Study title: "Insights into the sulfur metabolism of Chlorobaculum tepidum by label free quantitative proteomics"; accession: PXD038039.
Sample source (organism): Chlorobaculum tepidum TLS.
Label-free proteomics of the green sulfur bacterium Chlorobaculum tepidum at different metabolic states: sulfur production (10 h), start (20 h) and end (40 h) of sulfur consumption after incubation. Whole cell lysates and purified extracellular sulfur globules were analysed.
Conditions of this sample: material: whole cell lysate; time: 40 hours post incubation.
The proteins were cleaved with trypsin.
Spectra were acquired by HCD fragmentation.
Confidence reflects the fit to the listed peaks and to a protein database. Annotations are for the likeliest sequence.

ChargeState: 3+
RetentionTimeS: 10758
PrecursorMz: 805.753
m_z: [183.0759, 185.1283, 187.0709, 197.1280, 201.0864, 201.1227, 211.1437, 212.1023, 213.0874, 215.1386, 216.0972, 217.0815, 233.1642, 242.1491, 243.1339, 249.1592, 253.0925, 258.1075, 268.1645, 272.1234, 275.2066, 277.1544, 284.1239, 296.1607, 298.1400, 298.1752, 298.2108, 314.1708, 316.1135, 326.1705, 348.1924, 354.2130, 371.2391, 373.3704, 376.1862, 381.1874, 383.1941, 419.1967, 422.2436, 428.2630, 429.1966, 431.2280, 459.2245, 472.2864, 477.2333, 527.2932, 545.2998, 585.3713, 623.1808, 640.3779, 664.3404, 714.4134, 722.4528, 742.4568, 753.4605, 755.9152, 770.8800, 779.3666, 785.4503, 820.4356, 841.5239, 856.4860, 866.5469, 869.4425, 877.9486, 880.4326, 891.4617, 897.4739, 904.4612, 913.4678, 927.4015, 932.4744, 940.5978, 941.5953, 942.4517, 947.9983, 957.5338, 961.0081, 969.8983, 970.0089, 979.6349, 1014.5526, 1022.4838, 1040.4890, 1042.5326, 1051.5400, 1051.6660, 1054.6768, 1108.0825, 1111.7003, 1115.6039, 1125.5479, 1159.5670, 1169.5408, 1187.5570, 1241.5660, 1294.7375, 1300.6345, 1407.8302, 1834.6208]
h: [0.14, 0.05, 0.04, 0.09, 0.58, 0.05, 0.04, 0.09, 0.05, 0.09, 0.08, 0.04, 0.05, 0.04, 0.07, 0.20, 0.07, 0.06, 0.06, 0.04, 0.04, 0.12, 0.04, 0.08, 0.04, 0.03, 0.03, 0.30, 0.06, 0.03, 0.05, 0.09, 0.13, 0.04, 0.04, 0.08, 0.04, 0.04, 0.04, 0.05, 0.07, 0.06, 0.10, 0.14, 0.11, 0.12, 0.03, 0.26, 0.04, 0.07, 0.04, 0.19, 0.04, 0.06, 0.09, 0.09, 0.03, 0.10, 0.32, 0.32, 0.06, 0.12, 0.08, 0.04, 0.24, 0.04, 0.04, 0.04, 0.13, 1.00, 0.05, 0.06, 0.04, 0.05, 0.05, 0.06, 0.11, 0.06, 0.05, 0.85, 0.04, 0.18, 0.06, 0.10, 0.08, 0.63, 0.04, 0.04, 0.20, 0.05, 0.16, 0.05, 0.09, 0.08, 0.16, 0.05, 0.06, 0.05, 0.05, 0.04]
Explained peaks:
y17++: 913.4678
y18++: 970.0089
y19++: 1051.5400
b2: 201.0864
y15++: 820.4356
y7: 785.4503
b3: 314.1708
y5: 585.3713
y16++: 877.9486
y20++: 1108.0825
int LY-CO: 249.1592
y6: 714.4134
y10: 1014.5526
b10: 1187.5570
y11: 1115.6039
b2-H2O: 183.0759
y4: 472.2864
y17-H2O++: 904.4612
y3: 371.2391
int LY: 277.1544
y8: 856.4860
b4: 477.2333
y9: 957.5338
b4-H2O: 459.2245
b9: 1040.4890
int LT: 215.1386
a10: 1159.5670
int PV: 197.1280
y3-NH3: 354.2130
b3-H2O: 296.1607
b10-H2O: 1169.5408
y19-H2O++: 1042.5326
int EI: 243.1339
y18-H2O++: 961.0081
b9-H2O: 1022.4838
b8: 927.4015
b11: 1300.6345
int AL: 185.1283
int ALY: 348.1924
y16-NH3++: 869.4425
int AAE: 272.1234
int AD: 187.0709
int TPV: 298.1752
Candidate peptides:
  EALYIADEIFLTGTAAEITPVR plus a sodium ion in place of a proton (+21.982 Da), site not determined, probable
Taxon: Chlorobaculum tepidum